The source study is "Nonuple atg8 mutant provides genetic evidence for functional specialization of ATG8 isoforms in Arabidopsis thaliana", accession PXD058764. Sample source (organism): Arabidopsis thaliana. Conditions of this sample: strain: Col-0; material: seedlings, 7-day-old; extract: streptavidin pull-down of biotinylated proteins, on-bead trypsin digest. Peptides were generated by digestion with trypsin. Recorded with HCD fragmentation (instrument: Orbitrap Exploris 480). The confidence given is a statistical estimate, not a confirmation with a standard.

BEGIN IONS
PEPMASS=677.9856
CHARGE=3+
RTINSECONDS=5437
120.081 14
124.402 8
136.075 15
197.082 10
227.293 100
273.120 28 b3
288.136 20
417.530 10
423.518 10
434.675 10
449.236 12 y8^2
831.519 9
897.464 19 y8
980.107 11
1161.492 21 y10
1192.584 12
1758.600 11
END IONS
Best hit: SGQIVTWVC[+45.9877]DPMHGNTIK (confidence 0.60)
Measured neutral mass: 2030.935 Da